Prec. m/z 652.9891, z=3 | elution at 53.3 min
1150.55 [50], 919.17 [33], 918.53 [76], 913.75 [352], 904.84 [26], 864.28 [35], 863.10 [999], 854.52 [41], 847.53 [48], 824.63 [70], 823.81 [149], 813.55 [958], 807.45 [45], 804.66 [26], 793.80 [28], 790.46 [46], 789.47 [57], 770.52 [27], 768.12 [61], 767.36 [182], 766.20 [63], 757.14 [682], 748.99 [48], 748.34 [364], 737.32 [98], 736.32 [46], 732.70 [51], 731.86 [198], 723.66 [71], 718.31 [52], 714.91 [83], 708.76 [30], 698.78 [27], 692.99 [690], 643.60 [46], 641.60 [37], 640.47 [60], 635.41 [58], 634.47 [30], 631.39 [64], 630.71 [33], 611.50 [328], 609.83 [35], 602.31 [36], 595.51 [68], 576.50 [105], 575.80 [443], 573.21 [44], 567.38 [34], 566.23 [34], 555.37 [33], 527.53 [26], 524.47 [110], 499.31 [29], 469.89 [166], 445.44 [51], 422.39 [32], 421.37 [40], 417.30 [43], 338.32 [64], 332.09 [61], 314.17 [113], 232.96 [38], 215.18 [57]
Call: MTVIQYAPDSKQAGEYR
Reliability: almost certain, 99%
Mods: none
Monoisotopic mass: 1955.9411 Da
Cleavages seen: 13 of 16
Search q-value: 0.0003
Protein match: Nitrogenase iron protein (GGE66_006889, A0A7X0A261)
Location: 158-174
Protein's organism: Rhizobium leguminosarum
Observed mass: 1955.945 Da
Annotated peaks: y2 = 338.32 | b4 = 445.44 | y8++ = 469.89 | y4 = 524.47 | y9++ = 527.53 | y10++ or y15+++ = 575.80 | y5 = 595.51 | y11++ = 611.50 | y12++ = 692.99 | y6 = 723.66 | b14-H2O++ = 737.32 | y13++ = 757.14 | b7 = 807.45 | y14++ = 813.55 | y15++ = 863.10 | y16++ = 913.75

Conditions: Sample conditions: material: root nodule bacteroids. Digestion was done with trypsin. Fragment spectra were generated by CID and measured on LTQ Orbitrap. The fragment scans are low resolution (about ±0.5 m/z).